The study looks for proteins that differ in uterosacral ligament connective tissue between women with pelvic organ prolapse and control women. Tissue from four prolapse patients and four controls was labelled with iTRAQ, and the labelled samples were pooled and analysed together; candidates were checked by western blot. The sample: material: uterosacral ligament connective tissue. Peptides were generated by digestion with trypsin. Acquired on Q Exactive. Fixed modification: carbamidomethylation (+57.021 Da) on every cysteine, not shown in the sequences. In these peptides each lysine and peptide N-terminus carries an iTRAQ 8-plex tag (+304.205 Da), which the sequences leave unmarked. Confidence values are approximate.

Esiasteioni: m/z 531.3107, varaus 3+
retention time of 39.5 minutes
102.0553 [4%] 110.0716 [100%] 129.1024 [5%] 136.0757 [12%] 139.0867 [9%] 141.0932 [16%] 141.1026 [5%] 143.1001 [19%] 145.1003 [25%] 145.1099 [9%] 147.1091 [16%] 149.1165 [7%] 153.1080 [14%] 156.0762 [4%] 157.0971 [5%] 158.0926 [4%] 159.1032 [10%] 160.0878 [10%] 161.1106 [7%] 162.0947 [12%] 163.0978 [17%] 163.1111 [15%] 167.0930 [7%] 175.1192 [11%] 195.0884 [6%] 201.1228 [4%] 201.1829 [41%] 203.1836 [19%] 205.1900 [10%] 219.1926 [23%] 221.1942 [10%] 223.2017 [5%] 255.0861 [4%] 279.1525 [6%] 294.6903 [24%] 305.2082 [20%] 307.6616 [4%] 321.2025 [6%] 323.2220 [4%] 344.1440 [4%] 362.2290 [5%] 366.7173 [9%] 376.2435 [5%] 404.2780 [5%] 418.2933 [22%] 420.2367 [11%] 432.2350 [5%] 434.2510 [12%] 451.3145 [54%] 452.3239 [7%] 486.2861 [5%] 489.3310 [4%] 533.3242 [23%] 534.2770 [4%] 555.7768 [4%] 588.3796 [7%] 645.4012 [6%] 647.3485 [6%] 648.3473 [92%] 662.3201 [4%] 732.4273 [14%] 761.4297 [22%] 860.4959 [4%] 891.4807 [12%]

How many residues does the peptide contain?
Number of residues: 9.

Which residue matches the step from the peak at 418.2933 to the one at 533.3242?
The separation is 115.0309, consistent with aspartate (D) at residue mass 115.0269.

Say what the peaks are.
451.31 y1 +K; 588.38 y2 +H; 294.69 y2^2; 645.40 y3 +G; 732.43 y4 +S; 366.72 y4^2; 418.29 b1 +I; 533.32 b2 +D; 648.35 b3 +D; 761.43 b4 +I; 860.50 b5 +V; 167.09 internal-GH-CO; 195.09 internal-GH; 344.14 internal-DDI; 110.07 imm(H)

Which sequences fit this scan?
IDDIVSGHK
Probability correct: 99%

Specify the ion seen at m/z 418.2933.
The m/z 418.2933 peak is b1, meaning the first residue (I), charge 1+.

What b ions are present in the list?
b1, b2, b3, b4 and b5.